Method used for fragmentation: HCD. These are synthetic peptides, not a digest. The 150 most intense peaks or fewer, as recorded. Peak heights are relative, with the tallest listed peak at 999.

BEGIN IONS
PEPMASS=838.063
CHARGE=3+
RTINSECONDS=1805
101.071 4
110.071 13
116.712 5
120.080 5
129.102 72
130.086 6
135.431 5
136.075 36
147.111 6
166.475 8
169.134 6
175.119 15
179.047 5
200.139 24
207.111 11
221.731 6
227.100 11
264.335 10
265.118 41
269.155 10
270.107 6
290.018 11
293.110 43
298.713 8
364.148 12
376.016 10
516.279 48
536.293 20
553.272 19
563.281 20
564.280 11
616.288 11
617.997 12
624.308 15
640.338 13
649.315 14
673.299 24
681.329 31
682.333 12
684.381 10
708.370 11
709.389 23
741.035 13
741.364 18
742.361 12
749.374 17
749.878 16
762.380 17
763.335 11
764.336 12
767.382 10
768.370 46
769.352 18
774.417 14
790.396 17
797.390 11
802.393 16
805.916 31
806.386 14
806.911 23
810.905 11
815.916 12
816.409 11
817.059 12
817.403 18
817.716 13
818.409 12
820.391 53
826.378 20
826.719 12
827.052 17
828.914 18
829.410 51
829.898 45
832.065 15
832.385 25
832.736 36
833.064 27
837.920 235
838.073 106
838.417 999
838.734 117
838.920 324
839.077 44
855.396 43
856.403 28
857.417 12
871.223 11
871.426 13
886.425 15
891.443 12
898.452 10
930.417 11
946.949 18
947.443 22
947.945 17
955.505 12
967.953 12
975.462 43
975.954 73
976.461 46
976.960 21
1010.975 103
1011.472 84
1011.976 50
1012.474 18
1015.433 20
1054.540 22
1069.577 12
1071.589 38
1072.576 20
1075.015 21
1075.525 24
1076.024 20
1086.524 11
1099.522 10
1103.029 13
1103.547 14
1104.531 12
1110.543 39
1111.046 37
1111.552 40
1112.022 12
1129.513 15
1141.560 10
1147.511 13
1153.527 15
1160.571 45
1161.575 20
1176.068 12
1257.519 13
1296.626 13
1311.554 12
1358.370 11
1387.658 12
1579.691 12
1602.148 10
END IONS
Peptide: YEAKAGPRPVWGANC[+57.0215]SSGASFSGR
Estimated confidence: 0.99
PTMs: carbamidomethylation on C15; Formula: C108H162N34O34S; Explained intensity: 26%; Stretches of unproven order: Y1-E2, P7-V10, G12-N14, S20-G23
What each peak is:
y1 175.119
y5 553.272
y6 624.308
y7 681.329
y8 768.370
y9 855.396
y10 1015.433
y13 1257.519
y18^2+ 946.949
y19^2+ 975.462
y20^2+ 1010.975
y21^2+ 1075.015
y22^2+ 1110.543
b2 293.110
b3 364.148
b5 563.281
b10 1069.577
b14^2+ 749.374
b15^2+ 829.410
y15-17^2+ 763.335
b15-18^2+ 820.391
a2 265.118
p-18^3+ 832.065
p-17^3+ 832.385
Imm-F 120.080
Imm-Y 136.075
b5 iso1 564.280
y7 iso1 682.333
b14^2+ iso1 749.878
y9 iso1 856.403
y18^2+ iso1 947.443
y18^2+ iso2 947.945
y20^2+ iso1 1011.472
y20^2+ iso2 1011.976
y20^2+ iso3 1012.474
y21^2+ iso1 1075.525
y21^2+ iso2 1076.024
y22^2+ iso1 1111.046
y22^2+ iso2 1111.552